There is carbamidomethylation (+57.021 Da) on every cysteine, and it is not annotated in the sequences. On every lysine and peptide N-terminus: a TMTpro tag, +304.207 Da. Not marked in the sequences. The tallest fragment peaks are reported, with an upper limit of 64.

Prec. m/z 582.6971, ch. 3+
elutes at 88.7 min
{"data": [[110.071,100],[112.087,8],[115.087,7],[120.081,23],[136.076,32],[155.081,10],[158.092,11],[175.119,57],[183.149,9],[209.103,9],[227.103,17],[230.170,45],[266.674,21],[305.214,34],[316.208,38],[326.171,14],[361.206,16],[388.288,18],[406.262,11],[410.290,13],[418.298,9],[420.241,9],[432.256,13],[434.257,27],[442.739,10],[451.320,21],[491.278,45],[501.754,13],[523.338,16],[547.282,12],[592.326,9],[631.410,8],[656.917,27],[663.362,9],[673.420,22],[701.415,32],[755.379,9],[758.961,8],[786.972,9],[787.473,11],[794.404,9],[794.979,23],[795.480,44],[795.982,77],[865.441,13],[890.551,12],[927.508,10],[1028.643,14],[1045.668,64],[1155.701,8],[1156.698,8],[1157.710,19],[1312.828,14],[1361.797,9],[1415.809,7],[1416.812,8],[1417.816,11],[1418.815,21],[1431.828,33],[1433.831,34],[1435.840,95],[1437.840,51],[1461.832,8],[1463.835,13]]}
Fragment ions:
mz,ion
112.09,imm. R-NH3
305.21,cleaved tag
326.17,internal EPV
406.26,a1
410.29,y4^2
434.26,b1
451.32,y1
491.28,b2
523.34,y6^2
656.92,y9^2
673.42,a4
701.42,b4
927.51,b6
1028.64,y6-NH3
1045.67,y6
1312.83,y9
First choice: EGLPEPVLRK
Conf.: leaning, 80%
Could also be: EGLPPEVLRK, doubtful, 10%
The peaks leave doubt about the order of one residue pair.
Neutral mass: 1745.069 Da

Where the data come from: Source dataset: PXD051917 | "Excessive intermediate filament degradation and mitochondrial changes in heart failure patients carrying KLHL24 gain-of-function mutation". The sample is from Homo sapiens. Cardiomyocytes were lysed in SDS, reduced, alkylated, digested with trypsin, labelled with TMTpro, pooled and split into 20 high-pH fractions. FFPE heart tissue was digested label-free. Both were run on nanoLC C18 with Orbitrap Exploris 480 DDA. For digestion, trypsin was used. The instrument was Orbitrap Exploris 480, and the fragmentation method was HCD.